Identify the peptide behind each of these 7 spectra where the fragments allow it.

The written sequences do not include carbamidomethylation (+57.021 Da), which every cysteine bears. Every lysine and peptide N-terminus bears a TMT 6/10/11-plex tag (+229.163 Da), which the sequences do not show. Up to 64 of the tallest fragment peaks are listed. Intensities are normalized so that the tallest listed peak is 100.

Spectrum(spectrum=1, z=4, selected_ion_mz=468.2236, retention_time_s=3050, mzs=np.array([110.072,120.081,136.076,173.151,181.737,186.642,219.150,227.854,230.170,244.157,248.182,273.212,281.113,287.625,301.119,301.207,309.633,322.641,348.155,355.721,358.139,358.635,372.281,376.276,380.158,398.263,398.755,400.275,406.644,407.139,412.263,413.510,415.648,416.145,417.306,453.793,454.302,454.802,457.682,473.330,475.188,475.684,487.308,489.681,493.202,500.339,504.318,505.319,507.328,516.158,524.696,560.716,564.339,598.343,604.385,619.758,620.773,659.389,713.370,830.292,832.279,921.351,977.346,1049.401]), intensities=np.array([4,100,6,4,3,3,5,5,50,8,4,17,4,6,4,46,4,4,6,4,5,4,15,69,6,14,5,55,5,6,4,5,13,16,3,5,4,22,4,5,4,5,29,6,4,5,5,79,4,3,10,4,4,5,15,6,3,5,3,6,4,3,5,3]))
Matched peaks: 376.276 [y1], 505.319 [y2], 604.385 [y3], 301.207 [b1], 400.275 [b2], 977.346 [b6], 487.308 [y2-18], 244.157 [y2-18^2+], 598.343 [b4-64], 273.212 [a1], 372.281 [a2], 120.081 [Imm-F], 230.170 [cleaved tag]
Ranked matches:
1. AVM[Oxidation]DDFAAFVEK and an iron(III) ion in place of three protons (+52.911 Da), position not fixed by the fragments, 0.90
From protein: Albumin (ALB, P02768) | Organism: Homo sapiens

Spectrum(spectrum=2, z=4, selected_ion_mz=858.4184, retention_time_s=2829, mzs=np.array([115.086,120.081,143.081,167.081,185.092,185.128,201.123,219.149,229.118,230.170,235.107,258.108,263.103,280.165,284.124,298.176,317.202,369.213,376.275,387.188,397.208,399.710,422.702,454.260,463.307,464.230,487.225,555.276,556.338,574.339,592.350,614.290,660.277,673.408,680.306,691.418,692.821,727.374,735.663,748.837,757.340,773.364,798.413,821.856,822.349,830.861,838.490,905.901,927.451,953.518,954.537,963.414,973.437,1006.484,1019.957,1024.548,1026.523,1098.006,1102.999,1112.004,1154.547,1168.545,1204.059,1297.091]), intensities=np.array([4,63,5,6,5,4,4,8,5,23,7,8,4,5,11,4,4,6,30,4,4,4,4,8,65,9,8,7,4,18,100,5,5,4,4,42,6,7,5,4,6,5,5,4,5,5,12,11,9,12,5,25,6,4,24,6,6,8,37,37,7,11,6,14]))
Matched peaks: 376.275 [y1], 463.307 [y2], 592.350 [y3], 691.418 [y4], 838.490 [y5], 953.518 [y6], 1024.548 [y7], 317.202 [b1], 454.260 [b2], 614.290 [b3], 727.374 [b4], 798.413 [b5], 399.710 [b5^2+], 927.451 [b6], 464.230 [b6^2+], 1026.523 [b7], 692.821 [b10^2+], 757.340 [b11^2+], 830.861 [b12^2+], 963.414 [b15^2+], 1019.957 [b16^2+], 1112.004 [b18^2+], 1168.545 [b19^2+], 1204.059 [b20^2+], 1297.091 [b22^2+], 574.339 [y3-18], 673.408 [y4-18], 748.837 [b11-17^2+], 821.856 [b12-18^2+], 822.349 [b12-17^2+], 905.901 [b14-18^2+], 1102.999 [b18-18^2+], 115.086 [int(AA-28)], 143.081 [int(AA)], 167.081 [int(PS-18)], 185.092 [int(PS)], 185.128 [int(IA)], 201.123 [int(SL)], 229.118 [int(EV)], 235.107 [int(DF-28)], 258.108 [int(AAD)], 263.103 [int(DF)], 280.165 [int(LPS-18)], 298.176 [int(LPS)], 369.213 [int(PSLA)], 555.276 [int(PSLAAD)], 120.081 [Imm-F], 230.170 [cleaved tag]
Ranked matches:
1. SHCIAEVENDEM[Oxidation]PAD[Dehydrated]LPSLAADFVESK, 0.45
2. SHCIAEVENDE[Dehydrated]M[Oxidation]PADLPSLAADFVESK, 0.25
The peaks do not settle the modification site.

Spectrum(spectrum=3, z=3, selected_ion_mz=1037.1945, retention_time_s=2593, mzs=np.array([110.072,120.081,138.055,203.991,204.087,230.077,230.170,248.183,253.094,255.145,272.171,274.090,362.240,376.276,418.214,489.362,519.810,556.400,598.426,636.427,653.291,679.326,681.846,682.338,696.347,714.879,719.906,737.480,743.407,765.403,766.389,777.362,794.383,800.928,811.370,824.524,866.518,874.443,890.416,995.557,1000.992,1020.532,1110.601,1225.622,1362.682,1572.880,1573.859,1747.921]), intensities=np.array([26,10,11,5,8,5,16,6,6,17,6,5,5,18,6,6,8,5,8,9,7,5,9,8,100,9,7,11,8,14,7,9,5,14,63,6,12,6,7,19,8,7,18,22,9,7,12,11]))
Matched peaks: 376.276 [y1], 489.362 [y2], 636.427 [y3], 737.480 [y4], 866.518 [y5], 995.557 [y6], 1110.601 [y7], 1225.622 [y8], 1362.682 [y9], 681.846 [y9^2+], 598.426 [b3], 824.524 [b5], 519.810 [b7^2+], 714.879 [b10^2+], 765.403 [b11^2+], 800.928 [b12^2+], 1747.921 [b13], 874.443 [b13^2+], 253.094 [int(HD)], 110.072 [Imm-H], 120.081 [Imm-F], 230.170 [cleaved tag]
Ranked matches:
1. LVRPEVDVMCTAFHDN[Deamidated]EETFLK, 0.98
Calculated monoisotopic mass: 3108.5666 Da | From protein: Albumin (ALB, P02768) | Organism: Homo sapiens | Order taken from the database: L1-R3, P4-E5, V6-D7, V8-C10

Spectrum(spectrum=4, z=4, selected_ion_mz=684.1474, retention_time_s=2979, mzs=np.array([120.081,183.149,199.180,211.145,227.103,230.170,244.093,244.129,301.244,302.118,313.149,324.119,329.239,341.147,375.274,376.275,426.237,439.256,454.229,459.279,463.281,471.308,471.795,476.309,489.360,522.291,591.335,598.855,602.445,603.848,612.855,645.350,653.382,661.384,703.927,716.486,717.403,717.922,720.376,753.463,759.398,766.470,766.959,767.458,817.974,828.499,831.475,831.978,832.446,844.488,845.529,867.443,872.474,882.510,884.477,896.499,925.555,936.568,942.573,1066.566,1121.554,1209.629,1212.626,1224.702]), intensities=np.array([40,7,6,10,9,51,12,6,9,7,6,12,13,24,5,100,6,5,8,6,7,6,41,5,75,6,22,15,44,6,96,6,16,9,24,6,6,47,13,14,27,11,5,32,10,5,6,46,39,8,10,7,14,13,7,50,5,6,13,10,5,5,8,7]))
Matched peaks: 376.275 [y1], 489.360 [y2], 602.445 [y3], 716.486 [y4], 845.529 [y5], 942.573 [y6], 471.795 [y6^2+], 329.239 [b1], 476.309 [b2], 591.335 [b3], 720.376 [b4], 867.443 [b5], 1224.702 [b6], 612.855 [b6^2+], 661.384 [b7^2+], 717.922 [b8^2+], 767.458 [b9^2+], 831.978 [b10^2+], 896.499 [b11^2+], 1066.566 [b14^2+], 828.499 [y5-17], 925.555 [y6-17], 463.281 [y6-17^2+], 603.848 [b6-18^2+], 301.244 [a1], 183.149 [int(PL-28)], 211.145 [int(PL)], 227.103 [int(EP)], 244.093 [int(Q[Deamidated]N)], 341.147 [int(PQ[Deamidated]N)], 439.256 [int(PLVE)], 454.229 [int(PQ[Deamidated]NL)], 120.081 [Imm-F], 230.170 [cleaved tag]
Ranked matches:
1. VFDEFKPLVEEPQ[Deamidated]NLIK, 0.55
2. VFDEFKPLVEEPQN[Deamidated]LIK, 0.45
The peaks do not settle the modification site.
From protein: Albumin (ALB, P02768) | Organism: Homo sapiens

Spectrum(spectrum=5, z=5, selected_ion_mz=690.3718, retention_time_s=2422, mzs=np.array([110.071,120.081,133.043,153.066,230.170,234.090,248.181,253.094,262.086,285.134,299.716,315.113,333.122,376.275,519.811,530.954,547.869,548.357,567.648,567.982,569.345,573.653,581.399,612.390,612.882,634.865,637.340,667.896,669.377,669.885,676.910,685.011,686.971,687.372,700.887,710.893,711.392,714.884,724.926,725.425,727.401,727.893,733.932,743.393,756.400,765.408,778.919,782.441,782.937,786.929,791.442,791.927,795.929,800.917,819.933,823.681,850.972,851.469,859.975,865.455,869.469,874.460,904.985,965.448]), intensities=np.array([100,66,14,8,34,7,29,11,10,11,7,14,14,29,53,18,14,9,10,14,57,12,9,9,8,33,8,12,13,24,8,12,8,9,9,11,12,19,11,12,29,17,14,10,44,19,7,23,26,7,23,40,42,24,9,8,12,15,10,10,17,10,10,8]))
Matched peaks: no ion series assigned
Ranked matches: no confident match

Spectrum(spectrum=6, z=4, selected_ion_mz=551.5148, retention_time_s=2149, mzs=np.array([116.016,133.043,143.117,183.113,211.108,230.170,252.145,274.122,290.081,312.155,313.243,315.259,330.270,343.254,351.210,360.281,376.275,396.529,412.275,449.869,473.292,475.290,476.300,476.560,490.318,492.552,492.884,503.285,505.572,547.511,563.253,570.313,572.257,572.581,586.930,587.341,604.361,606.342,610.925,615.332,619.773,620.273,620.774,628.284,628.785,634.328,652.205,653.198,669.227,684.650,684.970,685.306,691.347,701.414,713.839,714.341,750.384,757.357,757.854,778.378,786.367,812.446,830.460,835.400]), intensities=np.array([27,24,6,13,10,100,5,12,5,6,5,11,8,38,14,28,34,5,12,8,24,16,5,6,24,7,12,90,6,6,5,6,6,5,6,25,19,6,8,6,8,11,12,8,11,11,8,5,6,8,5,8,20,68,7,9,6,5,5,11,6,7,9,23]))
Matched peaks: 376.275 [y1], 490.318 [y2], 604.361 [y3], 701.414 [y4], 351.210 [y4^2+], 628.284 [y8^2+], 343.254 [b1], 503.285 [b2], 634.328 [b3], 691.347 [b4], 778.378 [b5], 835.400 [b6], 473.292 [y2-17], 587.341 [y3-17], 619.773 [y8-17^2+], 315.259 [a1], 475.290 [a2], 750.384 [a5], 274.122 [int(LC)], 133.043 [Imm-C(cam)], 230.170 [cleaved tag], 620.273 [y8-17^2+ isotope], 620.774 [y8-17^2+ 2nd isotope], 628.785 [y8^2+ isotope]
Ranked matches:
1. LCMGSGLNLCEPNNK with a calcium ion in place of two protons (+37.947 Da) (unlocalised), 0.90
From protein: Serotransferrin (TF, P02787) | Organism: Homo sapiens

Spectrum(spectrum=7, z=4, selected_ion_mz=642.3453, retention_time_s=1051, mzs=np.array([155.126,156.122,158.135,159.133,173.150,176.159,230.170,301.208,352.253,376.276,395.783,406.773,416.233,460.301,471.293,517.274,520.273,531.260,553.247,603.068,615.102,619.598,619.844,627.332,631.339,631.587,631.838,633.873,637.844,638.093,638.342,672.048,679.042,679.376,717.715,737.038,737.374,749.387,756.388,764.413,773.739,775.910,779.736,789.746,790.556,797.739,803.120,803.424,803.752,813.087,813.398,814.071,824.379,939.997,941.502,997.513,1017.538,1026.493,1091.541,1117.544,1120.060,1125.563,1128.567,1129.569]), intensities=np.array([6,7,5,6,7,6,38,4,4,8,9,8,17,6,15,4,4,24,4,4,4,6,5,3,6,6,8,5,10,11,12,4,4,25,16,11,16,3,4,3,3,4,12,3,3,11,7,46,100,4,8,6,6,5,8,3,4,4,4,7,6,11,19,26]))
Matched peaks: 376.276 [y1], 790.556 [y3], 395.783 [y3^2+], 460.301 [y4^2+], 633.873 [y7^2+], 764.413 [y9^2+], 679.376 [y11^3+], 717.715 [y12^3+], 301.208 [b1], 416.233 [b2], 531.260 [b3], 520.273 [b5^2+], 824.379 [b10^2+], 637.844 [precursor-18^4+], 638.093 [precursor-17^4+], 230.170 [cleaved tag], 638.342 [precursor-17^4+ isotope]
Ranked matches:
1. ADDKETCFAEEGKK, carrying a sodium ion in place of a proton (+21.982 Da) at an undetermined site, 0.90
From protein: Albumin (ALB, P02768) | Organism: Homo sapiens

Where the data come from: The sample was taken from Homo sapiens. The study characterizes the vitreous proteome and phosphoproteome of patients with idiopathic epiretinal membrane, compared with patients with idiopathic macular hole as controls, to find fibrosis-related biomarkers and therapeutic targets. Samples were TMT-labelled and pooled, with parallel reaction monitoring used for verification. Sample details: material: vitreous humor. Protein digestion was performed with trypsin. The instrument in this experiment was Orbitrap Exploris 480; ions were fragmented by HCD.